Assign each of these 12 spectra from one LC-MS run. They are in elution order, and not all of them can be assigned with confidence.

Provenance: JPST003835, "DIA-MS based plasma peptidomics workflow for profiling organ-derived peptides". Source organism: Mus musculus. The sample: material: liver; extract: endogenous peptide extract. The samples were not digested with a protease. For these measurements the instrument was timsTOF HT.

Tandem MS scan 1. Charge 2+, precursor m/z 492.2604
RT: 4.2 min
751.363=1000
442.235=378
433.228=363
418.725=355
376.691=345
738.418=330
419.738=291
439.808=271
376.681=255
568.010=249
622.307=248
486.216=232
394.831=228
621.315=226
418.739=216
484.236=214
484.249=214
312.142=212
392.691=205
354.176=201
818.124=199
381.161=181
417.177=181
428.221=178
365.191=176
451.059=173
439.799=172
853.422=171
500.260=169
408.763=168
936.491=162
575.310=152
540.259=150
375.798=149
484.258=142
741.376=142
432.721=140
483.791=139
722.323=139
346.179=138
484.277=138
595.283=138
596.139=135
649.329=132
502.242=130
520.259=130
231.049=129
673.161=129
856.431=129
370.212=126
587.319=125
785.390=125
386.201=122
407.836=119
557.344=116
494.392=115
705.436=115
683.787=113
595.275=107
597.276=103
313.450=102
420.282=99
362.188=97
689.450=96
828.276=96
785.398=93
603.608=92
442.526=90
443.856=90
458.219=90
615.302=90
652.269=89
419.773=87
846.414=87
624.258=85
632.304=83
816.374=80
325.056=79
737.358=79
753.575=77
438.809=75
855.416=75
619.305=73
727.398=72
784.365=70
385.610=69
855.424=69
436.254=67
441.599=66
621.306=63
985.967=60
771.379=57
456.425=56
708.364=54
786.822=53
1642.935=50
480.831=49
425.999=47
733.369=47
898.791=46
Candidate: KAYHGGHLT (confidence 99%)
Identified fragments: 346.179 -> b3-17, 370.212 -> y3, 392.691 -> y7^2, 432.721 -> b8^2, 484.249 -> y5, 500.260 -> b4, 540.259 -> b5-17, 597.276 -> b6-17, 621.306 -> y6, 751.363 -> b7, 784.365 -> y7, 855.416 -> y8

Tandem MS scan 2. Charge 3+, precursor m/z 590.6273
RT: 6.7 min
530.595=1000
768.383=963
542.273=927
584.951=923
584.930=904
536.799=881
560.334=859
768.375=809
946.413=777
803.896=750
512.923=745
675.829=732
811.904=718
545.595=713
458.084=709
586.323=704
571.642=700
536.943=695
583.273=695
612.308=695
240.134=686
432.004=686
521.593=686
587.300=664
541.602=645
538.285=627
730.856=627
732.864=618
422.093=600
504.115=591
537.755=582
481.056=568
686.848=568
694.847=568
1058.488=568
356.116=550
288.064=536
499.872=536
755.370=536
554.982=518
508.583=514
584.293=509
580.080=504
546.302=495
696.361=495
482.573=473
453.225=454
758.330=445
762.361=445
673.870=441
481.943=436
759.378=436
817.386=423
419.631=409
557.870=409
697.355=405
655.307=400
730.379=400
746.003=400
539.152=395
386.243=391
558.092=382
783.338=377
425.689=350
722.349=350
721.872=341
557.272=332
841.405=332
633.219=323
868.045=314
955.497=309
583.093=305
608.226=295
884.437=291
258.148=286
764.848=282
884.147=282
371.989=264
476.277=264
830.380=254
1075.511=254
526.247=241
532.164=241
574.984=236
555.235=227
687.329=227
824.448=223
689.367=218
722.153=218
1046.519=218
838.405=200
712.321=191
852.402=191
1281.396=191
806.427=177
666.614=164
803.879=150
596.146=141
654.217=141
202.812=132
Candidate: YAGKEHMEKYGTKVE (confidence 98%)
Identified fragments: 258.148 -> y5-18^2, 476.277 -> y4, 537.755 -> b9^2, 584.951 -> parent-17^3, 675.829 -> y11^2, 696.361 -> y6, 730.856 -> y12-18^2, 759.378 -> y13-18^2, 762.361 -> b13^2, 768.383 -> y13^2, 803.896 -> y14^2, 806.427 -> y7-18, 811.904 -> b14^2, 824.448 -> y7, 946.413 -> b8

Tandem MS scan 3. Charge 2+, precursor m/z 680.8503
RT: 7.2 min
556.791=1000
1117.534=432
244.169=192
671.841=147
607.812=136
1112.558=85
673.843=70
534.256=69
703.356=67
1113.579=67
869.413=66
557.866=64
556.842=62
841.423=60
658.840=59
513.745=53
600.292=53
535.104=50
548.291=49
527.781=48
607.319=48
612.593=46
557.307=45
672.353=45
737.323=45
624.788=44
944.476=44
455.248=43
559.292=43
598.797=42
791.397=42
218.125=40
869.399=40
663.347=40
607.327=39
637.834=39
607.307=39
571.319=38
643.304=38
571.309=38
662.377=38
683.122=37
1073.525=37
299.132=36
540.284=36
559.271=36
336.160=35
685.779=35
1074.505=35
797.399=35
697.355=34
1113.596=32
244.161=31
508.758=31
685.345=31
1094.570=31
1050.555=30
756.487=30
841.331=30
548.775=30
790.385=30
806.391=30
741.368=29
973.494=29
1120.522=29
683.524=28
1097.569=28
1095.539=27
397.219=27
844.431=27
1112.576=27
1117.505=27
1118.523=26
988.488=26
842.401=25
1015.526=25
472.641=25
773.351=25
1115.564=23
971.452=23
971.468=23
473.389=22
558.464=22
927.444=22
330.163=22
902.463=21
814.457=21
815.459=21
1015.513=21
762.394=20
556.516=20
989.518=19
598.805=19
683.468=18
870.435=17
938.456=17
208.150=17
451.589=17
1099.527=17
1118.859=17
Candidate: FTPNSRSPTEPK (confidence 99%)
Identified fragments: 244.169 -> y2, 556.791 -> y10^2, 559.271 -> b10^2, 571.309 -> y5, 598.797 -> b11-18^2, 607.307 -> y11^2, 671.841 -> parent-18^2, 685.345 -> b6-18, 703.356 -> b6, 762.394 -> a7, 773.351 -> b7-17, 790.385 -> b7, 814.457 -> y7, 815.459 -> y7 M+1, 971.452 -> b9-17, 988.488 -> b9, 1015.513 -> y9, 1094.570 -> y10-18, 1095.539 -> y10-17, 1099.527 -> b10-18, 1112.576 -> y10, 1117.534 -> b10

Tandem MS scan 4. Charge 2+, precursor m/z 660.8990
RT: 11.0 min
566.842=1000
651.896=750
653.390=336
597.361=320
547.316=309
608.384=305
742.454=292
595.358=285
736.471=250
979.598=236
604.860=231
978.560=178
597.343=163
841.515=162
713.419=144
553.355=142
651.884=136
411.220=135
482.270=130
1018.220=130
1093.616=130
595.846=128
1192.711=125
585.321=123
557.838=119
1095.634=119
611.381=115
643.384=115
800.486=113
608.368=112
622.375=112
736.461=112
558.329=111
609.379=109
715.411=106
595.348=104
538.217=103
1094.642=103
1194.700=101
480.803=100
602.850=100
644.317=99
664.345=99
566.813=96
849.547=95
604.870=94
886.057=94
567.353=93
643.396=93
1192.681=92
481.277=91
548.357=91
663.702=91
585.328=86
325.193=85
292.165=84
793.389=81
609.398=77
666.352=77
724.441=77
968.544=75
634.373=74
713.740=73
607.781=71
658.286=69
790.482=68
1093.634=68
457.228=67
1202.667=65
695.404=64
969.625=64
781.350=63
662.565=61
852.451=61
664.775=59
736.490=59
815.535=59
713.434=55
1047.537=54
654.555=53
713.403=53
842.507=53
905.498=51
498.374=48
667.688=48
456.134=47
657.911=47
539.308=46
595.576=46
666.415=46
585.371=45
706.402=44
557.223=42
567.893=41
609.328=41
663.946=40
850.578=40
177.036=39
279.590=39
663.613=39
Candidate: KVDELKKKYGI (confidence 99%)
Identified fragments: 325.193 -> b3-18, 457.228 -> internal-VDEL, 480.803 -> y8-18^2, 498.374 -> internal-LKKK, 547.316 -> y9^2, 548.357 -> internal-KKKY, 557.838 -> b9-18^2, 558.329 -> b9-17^2, 566.842 -> b9^2, 585.321 -> b5, 595.348 -> b10^2, 595.846 -> b10^2 M+1, 608.384 -> y5, 651.896 -> parent-18^2, 695.404 -> b6-18, 713.419 -> b6, 736.471 -> y6, 841.515 -> b7, 849.547 -> y7, 969.625 -> b8, 1093.634 -> y9, 1192.681 -> y10

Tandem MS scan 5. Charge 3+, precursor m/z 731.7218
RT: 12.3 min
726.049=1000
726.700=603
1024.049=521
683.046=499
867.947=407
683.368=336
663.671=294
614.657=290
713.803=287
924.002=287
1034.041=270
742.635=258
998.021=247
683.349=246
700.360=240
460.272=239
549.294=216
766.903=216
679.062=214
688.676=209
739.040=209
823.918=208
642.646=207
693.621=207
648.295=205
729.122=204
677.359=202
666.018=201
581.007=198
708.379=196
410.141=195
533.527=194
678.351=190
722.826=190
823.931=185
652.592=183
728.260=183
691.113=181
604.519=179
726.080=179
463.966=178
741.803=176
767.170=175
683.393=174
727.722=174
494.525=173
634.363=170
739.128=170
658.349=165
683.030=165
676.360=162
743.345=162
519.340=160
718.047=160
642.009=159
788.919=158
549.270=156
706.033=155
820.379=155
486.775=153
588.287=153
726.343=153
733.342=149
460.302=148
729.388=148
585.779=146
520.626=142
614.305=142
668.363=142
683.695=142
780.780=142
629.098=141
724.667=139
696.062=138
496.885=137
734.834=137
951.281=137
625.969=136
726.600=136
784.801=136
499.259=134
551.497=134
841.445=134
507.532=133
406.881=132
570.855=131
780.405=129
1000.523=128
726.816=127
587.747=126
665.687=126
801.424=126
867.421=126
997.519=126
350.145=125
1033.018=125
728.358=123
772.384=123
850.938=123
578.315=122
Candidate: KAFLSSPEHVNRPINGNGKQ (confidence 90%)
Identified fragments: 499.259 -> b9^2, 549.294 -> y10^2, 634.363 -> b6, 726.049 -> parent-17^3, 780.405 -> y14^2, 788.919 -> b14^2, 823.918 -> y15^2, 867.421 -> y16^2, 997.519 -> b9, 1024.049 -> b19^2, 1033.018 -> y19^2

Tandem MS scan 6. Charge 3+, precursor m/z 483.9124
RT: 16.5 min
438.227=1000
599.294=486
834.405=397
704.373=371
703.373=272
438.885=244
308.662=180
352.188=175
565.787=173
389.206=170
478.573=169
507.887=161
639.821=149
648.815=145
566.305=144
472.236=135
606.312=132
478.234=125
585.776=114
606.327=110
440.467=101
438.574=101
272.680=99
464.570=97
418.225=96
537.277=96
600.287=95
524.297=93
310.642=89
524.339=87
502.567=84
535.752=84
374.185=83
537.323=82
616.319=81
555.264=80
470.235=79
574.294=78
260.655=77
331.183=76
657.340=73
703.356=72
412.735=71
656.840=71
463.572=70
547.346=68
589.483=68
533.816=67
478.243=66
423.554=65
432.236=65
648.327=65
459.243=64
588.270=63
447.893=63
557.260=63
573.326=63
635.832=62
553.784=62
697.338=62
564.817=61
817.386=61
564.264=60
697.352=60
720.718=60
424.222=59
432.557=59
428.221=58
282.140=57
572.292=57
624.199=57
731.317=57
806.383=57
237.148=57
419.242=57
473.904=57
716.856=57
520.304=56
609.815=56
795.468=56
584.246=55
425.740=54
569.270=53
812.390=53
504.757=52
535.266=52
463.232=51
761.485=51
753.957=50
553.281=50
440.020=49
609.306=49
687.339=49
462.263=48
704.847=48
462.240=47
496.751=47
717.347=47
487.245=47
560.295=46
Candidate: SRRTDMPFRFH (confidence 99%)
Identified fragments: 308.662 -> b5^2, 352.188 -> y5^2, 374.185 -> b6^2, 459.243 -> y3, 478.234 -> parent-17^3, 487.245 -> b8-18^2, 565.787 -> b9-17^2, 574.294 -> b9^2, 599.294 -> b5-17, 606.312 -> y4, 616.319 -> b5, 703.373 -> y5, 817.386 -> y6-17, 834.405 -> y6

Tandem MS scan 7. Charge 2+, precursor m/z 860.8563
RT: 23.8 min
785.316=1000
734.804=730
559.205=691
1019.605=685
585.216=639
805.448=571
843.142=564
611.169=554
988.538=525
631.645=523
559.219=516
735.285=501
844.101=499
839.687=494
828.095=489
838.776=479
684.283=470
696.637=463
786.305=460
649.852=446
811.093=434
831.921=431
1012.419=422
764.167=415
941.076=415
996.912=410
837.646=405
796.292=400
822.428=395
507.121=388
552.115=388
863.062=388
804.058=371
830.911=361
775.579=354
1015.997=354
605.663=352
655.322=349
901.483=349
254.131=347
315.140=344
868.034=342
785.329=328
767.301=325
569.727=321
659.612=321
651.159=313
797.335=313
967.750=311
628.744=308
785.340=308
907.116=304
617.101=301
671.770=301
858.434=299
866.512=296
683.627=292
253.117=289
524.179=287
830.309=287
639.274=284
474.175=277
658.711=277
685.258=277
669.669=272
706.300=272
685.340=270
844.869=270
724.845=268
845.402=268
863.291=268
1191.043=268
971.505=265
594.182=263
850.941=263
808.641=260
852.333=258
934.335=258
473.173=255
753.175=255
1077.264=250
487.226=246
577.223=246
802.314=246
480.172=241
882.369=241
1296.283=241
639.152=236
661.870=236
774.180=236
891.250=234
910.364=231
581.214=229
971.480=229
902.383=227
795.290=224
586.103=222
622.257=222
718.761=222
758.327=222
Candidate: WQEDPEPEDENVYA (confidence 90%)
Identified fragments: 253.117 -> y2, 559.219 -> b4, 767.301 -> b6-18, 785.316 -> b6, 882.369 -> b7

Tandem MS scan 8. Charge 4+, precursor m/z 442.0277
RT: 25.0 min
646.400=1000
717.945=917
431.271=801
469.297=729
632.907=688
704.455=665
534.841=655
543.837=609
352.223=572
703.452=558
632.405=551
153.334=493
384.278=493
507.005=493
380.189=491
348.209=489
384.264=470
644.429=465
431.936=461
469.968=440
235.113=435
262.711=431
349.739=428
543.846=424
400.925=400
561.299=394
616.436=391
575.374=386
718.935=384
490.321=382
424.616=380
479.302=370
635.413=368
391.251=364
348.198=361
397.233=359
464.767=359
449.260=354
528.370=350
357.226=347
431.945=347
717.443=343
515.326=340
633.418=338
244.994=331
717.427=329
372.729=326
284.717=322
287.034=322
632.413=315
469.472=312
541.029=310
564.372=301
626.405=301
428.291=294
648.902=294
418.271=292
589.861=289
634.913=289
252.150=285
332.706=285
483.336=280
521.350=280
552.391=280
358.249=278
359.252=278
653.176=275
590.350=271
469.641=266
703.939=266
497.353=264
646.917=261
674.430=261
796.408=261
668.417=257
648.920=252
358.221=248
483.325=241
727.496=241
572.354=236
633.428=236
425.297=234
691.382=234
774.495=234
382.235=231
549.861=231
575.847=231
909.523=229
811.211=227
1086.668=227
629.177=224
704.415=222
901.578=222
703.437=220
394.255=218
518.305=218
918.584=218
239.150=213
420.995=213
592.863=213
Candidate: VRKIFVGTKGIPHLVT (confidence 90%)
Identified fragments: 239.150 -> b2-17, 384.278 -> b3, 497.353 -> b4, 515.326 -> b9^2, 534.841 -> b10-18^2, 543.846 -> b10^2, 616.436 -> a5, 626.405 -> b5-18, 644.429 -> b5, 648.920 -> b12^2, 717.443 -> b13^2, 901.578 -> b8, 1086.668 -> b10

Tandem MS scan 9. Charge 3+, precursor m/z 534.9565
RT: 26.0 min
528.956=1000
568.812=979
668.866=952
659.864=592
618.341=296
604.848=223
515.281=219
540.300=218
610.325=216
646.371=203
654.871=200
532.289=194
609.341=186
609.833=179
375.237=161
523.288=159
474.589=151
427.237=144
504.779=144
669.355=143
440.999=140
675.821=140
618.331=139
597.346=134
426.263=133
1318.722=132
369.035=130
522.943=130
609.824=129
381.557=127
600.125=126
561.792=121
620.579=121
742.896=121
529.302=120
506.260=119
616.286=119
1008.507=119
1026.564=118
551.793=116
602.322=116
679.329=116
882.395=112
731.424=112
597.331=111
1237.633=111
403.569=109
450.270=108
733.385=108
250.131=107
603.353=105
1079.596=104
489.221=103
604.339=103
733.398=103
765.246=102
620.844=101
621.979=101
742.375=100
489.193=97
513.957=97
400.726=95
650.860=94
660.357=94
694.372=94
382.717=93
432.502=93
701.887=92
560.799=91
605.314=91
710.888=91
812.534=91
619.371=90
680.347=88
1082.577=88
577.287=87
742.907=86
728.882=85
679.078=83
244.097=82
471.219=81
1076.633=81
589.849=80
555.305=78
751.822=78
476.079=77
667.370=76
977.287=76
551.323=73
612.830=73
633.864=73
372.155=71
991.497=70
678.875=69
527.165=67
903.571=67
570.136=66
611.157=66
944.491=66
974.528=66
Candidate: KVFKVYNEAGVTFT (confidence 90%)
Identified fragments: 375.237 -> b3, 504.779 -> b8^2, 506.260 -> y5-18, 528.956 -> parent-18^3, 540.300 -> b9^2, 568.812 -> b10^2, 577.287 -> y6-18, 609.341 -> b11-18^2, 609.833 -> b11-17^2, 618.341 -> b11^2, 659.864 -> b12-18^2, 660.357 -> b12-17^2, 668.866 -> b12^2, 679.329 -> y12-18^2, 728.882 -> y13-18^2, 733.398 -> b13-18^2, 1079.596 -> b9, 1318.722 -> b12-18

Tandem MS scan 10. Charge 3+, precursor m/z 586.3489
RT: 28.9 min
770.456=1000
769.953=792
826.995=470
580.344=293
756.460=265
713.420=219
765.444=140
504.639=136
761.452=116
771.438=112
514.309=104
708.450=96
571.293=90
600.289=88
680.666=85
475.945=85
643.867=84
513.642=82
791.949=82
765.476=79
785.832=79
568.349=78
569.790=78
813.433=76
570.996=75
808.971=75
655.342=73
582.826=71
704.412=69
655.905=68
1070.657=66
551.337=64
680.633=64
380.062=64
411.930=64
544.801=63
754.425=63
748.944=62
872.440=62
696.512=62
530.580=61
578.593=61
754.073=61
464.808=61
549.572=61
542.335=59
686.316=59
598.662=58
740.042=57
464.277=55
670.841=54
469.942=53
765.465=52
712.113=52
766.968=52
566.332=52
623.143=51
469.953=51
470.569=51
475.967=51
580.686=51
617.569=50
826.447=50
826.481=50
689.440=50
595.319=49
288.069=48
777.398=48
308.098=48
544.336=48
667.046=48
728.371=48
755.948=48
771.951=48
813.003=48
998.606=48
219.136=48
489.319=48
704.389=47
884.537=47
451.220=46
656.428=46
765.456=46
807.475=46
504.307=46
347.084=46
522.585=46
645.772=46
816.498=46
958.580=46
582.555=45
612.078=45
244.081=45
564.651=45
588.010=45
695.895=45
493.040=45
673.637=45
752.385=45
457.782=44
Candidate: DLNKAKTLGQRLSLLS (confidence 90%)
Identified fragments: 219.136 -> y2, 544.336 -> y10^2, 580.344 -> parent-18^3, 580.686 -> parent-17^3, 704.412 -> b13-18^2, 713.420 -> b13^2, 754.425 -> b7-17, 755.948 -> y14-18^2, 756.460 -> y14-17^2, 761.452 -> b14-17^2, 769.953 -> b14^2, 770.456 -> b14^2 M+1, 771.438 -> b7, 813.003 -> y15-17^2, 816.498 -> y7, 826.481 -> b15^2, 884.537 -> b8

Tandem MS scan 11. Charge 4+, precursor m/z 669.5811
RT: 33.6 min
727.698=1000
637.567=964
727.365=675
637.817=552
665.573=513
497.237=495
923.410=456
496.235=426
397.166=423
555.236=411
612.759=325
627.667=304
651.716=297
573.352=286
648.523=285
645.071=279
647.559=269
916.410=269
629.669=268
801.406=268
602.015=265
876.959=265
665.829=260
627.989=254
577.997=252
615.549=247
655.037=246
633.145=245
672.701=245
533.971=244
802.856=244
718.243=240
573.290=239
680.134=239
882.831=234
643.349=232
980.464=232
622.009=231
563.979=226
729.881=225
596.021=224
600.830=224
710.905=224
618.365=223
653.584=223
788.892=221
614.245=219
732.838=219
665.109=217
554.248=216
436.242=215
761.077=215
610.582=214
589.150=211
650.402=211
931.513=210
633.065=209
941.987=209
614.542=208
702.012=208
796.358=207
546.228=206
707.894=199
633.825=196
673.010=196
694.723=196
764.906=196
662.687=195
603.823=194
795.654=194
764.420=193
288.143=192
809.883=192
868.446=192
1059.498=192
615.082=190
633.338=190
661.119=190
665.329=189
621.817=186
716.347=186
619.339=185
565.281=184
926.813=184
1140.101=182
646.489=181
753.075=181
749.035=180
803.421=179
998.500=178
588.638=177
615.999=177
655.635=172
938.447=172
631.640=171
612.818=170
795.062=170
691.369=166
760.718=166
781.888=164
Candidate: AGHMVPSDQGEMALKMM(+15.99)KLVTKQE (confidence 40%); else AGHMVPSDQGEMALKM(+15.99)MKLVTKQE (confidence 40%); else AGHMVPSDQGEM(+15.99)ALKMMKLVTKQE (confidence 10%)
Identified fragments for the first candidate: 288.143 -> b6-18^2, 397.166 -> b4, 496.235 -> b5, 546.228 -> b11-18^2, 555.236 -> b11^2, 627.667 -> y16^3, 637.567 -> y22^4, 637.817 -> y22^4 M+1, 653.584 -> parent-64^4, 665.329 -> parent-17^4, 727.365 -> y19^3, 727.698 -> y19^3 M+1, 868.446 -> y15-17^2, 876.959 -> y15^2, 923.410 -> b9, 998.500 -> y17^2

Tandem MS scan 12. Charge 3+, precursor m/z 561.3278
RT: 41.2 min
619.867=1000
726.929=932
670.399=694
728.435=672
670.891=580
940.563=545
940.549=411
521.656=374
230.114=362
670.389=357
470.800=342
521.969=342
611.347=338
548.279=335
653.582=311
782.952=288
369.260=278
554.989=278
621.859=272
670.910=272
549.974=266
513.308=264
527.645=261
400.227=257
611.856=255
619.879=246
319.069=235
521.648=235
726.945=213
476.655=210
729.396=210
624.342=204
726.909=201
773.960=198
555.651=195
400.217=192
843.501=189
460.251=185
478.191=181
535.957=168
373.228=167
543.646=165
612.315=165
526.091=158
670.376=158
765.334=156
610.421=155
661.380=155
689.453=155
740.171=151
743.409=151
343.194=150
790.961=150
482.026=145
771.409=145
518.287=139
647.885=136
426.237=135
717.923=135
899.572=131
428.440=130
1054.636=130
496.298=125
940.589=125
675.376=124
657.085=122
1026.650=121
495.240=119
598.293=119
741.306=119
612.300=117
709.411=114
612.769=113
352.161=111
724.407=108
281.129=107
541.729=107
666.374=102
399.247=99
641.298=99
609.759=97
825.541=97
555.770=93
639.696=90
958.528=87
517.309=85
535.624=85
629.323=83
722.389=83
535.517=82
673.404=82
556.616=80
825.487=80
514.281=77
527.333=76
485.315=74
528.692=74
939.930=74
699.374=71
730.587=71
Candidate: TQLTGQLPFSKVLLH (confidence 99%)
Identified fragments: 230.114 -> b2, 343.194 -> b3, 400.217 -> internal-QLTG, 426.237 -> b4-18, 460.251 -> internal-PFSK, 527.333 -> y9^2, 527.645 -> y14^3, 555.651 -> parent-17^3, 611.347 -> y11-17^2, 612.300 -> b6-17, 619.867 -> y11^2, 629.323 -> b6, 661.380 -> y12-18^2, 670.389 -> y12^2, 670.891 -> y12^2 M+1, 717.923 -> y13-18^2, 724.407 -> b7-18, 726.929 -> y13^2, 790.961 -> y14^2, 825.487 -> y7-18, 843.501 -> y7, 940.563 -> y8